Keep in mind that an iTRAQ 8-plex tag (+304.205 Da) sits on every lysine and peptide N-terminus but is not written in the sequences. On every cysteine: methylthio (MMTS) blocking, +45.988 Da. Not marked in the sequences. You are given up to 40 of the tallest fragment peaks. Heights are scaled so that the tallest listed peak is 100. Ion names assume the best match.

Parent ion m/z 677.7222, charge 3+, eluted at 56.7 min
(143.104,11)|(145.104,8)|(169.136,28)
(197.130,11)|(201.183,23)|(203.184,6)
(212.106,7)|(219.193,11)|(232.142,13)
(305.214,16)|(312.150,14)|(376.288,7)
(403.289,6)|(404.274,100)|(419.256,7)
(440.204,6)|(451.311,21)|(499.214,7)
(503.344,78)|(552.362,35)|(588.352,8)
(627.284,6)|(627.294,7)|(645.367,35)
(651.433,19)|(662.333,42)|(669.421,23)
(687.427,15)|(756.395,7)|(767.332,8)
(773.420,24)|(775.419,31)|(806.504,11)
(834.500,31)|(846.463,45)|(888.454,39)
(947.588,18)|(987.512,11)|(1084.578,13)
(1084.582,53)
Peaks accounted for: 232.142 [y2 +GR], 588.352 [y6], 645.367 [y7 +G], 773.420 [y8 +Q], 888.454 [y9 +D], 987.512 [y10 +V], 1084.578 [y11 +P], 404.274 [b1 +V], 503.344 [b2 +V], 687.427 [b4 +PS], 834.500 [b5 +F], 947.588 [b6 +L], 756.395 [y8-NH3], 669.421 [b4-H2O], 376.288 [a1], 806.504 [a5], 305.214 [whole tag]
Putative IDs: {"VVPSFLPVDQGGSLVGR": "99%"}
Chemical formula: C85[13C]7H151N24[15N]O26
Precursor error: -1.0 ppm
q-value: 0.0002
Protein match: Desmoglein-2 (DSG2, Q14126)
Protein positions: 668-684
Organism: Homo sapiens
Order taken from the database: P3-S4, G12-V15, G16-R17

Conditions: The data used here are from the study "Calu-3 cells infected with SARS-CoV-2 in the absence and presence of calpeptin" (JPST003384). The sample comes from Homo sapiens. Experimental condition: strain: Calu-3; material: cells. Digestion enzyme: trypsin. Acquisition was done on TripleTOF 5600.